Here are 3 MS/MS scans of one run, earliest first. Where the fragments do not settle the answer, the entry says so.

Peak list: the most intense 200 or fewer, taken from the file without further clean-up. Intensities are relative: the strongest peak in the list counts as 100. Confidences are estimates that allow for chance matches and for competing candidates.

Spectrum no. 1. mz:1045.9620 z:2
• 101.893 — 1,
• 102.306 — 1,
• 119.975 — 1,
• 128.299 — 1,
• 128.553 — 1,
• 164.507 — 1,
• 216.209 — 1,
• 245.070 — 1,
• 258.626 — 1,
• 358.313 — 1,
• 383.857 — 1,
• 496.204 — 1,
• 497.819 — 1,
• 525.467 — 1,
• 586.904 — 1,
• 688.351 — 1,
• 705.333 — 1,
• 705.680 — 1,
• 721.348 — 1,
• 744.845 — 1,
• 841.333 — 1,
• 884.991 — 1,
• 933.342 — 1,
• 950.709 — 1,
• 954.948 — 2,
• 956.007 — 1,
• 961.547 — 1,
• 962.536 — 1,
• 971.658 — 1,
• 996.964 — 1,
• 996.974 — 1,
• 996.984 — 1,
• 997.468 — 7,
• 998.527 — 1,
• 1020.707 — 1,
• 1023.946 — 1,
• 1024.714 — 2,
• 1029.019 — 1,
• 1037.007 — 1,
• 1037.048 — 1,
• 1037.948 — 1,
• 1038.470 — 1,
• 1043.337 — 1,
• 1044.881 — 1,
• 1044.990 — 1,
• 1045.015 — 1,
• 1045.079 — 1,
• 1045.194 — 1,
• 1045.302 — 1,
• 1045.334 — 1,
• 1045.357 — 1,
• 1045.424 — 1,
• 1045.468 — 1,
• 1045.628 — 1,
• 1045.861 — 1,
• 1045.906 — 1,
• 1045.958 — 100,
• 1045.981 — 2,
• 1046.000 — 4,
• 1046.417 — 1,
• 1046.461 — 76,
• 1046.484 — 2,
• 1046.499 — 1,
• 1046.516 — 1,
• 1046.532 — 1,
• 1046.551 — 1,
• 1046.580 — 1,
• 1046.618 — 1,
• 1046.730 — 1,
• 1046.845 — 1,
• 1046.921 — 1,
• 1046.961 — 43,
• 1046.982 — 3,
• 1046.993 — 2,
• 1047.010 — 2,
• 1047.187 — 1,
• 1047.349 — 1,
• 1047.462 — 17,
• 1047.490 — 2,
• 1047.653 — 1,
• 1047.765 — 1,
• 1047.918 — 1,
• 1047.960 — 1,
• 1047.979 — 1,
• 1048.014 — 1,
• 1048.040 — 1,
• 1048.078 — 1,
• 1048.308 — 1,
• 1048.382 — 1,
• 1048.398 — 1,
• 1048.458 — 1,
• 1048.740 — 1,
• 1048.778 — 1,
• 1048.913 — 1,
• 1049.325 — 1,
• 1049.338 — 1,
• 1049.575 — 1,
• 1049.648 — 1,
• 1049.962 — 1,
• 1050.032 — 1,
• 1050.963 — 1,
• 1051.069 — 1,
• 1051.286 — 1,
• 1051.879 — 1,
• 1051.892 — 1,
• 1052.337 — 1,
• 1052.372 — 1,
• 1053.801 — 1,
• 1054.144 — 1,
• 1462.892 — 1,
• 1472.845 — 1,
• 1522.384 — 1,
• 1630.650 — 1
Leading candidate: SEEEQSSSS[Phospho]VKKDETNVK - 0.20; else S[Phospho]EEEQSSSSVKKDETNVK - 0.20; else SEEEQSSS[Phospho]SVKKDETNVK - 0.15; else SEEEQSS[Phospho]SSVKKDETNVK - 0.15
The fragments leave the site open.
Neutral mass: 2089.909 Da
Assignments (best match):
705.33  y(6)
744.85  y(13)^2+
933.34  b(9)-H3PO4
961.55  y(8)
996.97  parent-H3PO4^2+
1045.96  parent^2+
1630.65  b(14)

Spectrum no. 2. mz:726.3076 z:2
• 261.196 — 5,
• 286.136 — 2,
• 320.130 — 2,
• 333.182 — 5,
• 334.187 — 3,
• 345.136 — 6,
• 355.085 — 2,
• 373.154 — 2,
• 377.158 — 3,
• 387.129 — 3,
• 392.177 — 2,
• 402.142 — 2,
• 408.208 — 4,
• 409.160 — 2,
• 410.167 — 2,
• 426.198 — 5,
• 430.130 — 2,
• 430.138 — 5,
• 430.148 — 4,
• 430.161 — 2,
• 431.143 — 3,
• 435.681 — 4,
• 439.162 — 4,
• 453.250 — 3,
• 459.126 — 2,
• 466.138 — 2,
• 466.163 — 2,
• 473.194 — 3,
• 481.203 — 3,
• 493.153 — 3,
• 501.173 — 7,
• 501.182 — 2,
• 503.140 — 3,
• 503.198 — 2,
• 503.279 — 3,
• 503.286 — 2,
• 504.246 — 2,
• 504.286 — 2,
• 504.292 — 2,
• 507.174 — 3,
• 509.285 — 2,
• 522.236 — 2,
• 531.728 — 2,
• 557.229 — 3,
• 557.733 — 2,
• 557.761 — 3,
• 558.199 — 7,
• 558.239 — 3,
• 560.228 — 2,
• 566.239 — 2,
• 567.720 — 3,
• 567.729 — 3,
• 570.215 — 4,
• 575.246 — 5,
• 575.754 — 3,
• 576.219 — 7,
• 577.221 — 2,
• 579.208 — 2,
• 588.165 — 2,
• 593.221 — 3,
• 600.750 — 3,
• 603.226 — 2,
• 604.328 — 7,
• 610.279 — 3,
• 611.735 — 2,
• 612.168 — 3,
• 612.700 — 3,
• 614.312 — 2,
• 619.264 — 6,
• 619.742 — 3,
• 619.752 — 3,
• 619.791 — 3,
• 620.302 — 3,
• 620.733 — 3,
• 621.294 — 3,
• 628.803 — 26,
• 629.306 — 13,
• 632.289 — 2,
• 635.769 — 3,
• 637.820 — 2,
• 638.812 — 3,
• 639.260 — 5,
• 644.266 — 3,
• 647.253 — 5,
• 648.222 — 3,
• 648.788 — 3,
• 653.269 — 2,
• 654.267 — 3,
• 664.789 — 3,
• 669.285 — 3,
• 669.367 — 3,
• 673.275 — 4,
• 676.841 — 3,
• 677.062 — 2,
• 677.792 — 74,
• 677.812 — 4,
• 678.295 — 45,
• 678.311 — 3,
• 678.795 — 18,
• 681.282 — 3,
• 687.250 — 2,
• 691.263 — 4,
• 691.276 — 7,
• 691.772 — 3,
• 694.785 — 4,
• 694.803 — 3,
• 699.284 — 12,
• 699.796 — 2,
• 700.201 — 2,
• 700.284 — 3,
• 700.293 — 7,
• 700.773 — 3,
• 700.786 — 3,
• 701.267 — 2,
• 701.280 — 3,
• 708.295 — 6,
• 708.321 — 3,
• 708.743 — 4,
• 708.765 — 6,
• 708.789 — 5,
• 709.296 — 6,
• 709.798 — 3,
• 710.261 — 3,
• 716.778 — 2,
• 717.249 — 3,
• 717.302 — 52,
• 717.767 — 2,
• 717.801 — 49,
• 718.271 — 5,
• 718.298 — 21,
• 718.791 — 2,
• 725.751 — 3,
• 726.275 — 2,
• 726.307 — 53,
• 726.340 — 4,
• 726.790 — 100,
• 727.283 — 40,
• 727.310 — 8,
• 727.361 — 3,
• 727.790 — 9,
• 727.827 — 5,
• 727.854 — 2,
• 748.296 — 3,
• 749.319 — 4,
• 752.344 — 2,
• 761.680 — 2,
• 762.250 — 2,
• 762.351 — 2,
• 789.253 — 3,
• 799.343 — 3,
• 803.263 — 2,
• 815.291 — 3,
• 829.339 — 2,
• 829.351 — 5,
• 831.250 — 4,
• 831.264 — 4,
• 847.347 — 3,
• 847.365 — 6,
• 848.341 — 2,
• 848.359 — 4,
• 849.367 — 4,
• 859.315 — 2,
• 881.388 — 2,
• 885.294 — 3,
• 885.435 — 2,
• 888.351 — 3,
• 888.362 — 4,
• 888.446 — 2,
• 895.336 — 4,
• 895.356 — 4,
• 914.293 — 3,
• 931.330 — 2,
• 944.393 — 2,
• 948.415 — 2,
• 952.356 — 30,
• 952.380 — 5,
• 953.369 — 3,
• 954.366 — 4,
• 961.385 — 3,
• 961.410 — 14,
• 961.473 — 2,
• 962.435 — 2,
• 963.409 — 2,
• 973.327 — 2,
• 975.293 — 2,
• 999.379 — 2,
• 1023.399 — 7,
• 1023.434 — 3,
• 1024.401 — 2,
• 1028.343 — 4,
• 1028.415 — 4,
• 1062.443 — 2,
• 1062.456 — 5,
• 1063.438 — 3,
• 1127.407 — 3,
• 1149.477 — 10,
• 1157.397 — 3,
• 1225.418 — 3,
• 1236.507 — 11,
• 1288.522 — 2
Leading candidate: QSSSTNY[Phospho]TNELK - 0.99
Organism: Homo sapiens | Neutral mass: 1450.601 Da
Assignments:
459.13  int. TNY[Phospho]
473.19  b(5)-H2O
481.20  y(7)^2+
503.28  y(4)
531.73  y(8)^2+
566.24  y(9)-H2O^2+
575.25  y(9)^2+
588.17  int. Y[Phospho]TNE
604.33  y(5)
653.27  y(11)-H2O^2+
717.30  parent-H2O^2+
717.80  parent-H2O^2+ 13C
718.30  parent-H2O^2+ 13C2
726.31  parent^2+
829.35  y(6)-H2O
831.25  b(7)-NH3
847.37  y(6)
931.33  b(8)-H2O
961.41  y(7)
1062.46  y(8)
1149.48  y(9)
1236.51  y(10)

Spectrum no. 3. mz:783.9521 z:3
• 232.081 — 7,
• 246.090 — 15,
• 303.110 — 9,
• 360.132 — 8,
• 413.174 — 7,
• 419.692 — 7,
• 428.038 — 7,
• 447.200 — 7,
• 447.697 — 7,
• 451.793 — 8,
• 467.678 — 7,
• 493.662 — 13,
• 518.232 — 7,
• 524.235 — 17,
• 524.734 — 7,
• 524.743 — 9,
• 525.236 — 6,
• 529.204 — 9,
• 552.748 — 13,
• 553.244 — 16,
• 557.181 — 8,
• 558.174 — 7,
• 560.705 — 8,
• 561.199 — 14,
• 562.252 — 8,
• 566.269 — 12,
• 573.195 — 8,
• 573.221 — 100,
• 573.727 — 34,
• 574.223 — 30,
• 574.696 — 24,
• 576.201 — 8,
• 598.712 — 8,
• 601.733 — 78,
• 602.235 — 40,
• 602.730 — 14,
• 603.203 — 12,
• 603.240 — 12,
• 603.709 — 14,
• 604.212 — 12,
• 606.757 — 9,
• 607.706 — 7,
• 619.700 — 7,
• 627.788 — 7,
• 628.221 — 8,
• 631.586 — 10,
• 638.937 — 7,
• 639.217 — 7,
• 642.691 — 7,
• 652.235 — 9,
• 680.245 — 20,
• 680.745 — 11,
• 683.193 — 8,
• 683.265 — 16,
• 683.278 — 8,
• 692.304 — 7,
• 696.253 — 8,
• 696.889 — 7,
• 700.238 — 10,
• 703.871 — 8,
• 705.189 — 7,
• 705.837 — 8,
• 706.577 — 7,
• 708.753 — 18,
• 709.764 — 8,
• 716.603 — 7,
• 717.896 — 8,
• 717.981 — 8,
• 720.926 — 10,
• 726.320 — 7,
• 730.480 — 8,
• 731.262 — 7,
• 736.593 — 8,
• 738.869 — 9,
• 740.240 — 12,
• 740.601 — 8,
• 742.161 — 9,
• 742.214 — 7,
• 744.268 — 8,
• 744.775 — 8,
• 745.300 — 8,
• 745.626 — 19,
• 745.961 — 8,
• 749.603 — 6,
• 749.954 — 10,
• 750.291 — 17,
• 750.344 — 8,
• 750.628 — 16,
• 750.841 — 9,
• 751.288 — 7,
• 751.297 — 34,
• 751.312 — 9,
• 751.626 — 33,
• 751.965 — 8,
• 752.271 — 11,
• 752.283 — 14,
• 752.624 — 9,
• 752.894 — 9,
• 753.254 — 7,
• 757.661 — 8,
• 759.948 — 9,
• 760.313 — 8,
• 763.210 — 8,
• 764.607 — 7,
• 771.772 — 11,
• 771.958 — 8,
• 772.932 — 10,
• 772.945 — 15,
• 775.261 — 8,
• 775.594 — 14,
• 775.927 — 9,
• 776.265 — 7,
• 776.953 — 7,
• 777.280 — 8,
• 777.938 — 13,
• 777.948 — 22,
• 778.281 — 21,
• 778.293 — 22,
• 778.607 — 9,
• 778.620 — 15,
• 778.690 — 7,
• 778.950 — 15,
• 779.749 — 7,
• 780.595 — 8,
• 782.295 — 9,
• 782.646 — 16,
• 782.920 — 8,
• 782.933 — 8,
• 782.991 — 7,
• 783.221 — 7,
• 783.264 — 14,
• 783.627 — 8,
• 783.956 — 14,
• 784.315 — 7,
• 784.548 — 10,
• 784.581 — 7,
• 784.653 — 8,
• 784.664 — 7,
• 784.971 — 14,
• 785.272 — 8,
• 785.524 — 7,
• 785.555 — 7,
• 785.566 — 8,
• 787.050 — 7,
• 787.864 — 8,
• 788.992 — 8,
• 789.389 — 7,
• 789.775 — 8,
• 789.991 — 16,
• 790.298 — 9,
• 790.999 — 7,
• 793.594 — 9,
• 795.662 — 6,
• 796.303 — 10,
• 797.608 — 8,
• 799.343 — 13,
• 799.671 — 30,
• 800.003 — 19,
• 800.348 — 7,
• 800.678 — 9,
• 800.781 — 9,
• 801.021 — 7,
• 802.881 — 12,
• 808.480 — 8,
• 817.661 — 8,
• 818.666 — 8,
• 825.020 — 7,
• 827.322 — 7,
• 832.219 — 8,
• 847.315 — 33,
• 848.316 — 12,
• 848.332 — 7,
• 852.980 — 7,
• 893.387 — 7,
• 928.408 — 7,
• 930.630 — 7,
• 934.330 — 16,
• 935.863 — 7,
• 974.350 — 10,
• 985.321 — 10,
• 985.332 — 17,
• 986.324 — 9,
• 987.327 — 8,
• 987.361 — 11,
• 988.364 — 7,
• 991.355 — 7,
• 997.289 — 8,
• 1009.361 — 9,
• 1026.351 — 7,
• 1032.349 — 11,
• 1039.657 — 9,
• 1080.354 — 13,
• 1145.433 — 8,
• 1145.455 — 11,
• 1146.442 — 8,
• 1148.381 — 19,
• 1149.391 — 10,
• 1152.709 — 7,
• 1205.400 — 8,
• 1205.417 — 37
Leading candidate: NMGGPY[Phospho]GGGNYGPGGSGGS[Phospho]GGYGGR - 0.75; else NMGGPY[Phospho]GGGNYGPGGSGGSGGY[Phospho]GGR - 0.10
The fragments leave the site open.
Organism: Homo sapiens | Neutral mass: 2348.834 Da
Assignments (best match):
246.09  b(2)
303.11  b(3)
360.13  b(4)
413.17  int. PGGSGG
447.20  y(11)-H3PO4^2+
467.68  y(10)^2+
524.24  y(13)-H3PO4^2+
524.73  y(13)-H3PO4^2+ 13C
525.24  y(13)-H3PO4^2+ 13C2
552.75  y(14)-H3PO4^2+
566.27  y(6)
573.22  y(13)^2+
573.73  y(13)^2+ 13C
574.22  y(13)^2+ 13C2
601.73  y(14)^2+
602.24  y(14)^2+ 13C
683.19  b(6)-NH3
683.27  y(15)^2+
692.30  y(8)-H3PO4
751.30  parent-H3PO4^3+
751.63  parent-H3PO4^3+ 13C
751.97  parent-H3PO4^3+ 13C2
777.95  parent-H2O^3+
778.28  parent-H2O^3+ 13C
778.62  parent-H2O^3+ 13C2
778.95  parent-H2O^3+ 13C3
790.30  y(8)
847.32  y(9)
848.32  y(9) 13C
893.39  y(11)-H3PO4
934.33  y(10)
974.35  y(11)-NH3
985.32  b(10)
986.32  b(10) 13C
987.33  b(10) 13C2
987.36  y(21)-NH3^2+
991.36  y(11)
1145.46  y(13)
1148.38  b(11)
1149.39  b(11) 13C
1205.40  b(12)

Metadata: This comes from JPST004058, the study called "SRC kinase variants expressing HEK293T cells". The material is from Homo sapiens. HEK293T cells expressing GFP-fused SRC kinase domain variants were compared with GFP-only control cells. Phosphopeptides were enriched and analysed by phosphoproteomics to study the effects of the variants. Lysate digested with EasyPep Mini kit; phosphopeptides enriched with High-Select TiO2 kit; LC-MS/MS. Conditions of this sample: strain: HEK293T; material: cell lysate; extract: TiO2 phosphopeptide enrichment. Peptides were produced with trypsin as the protease.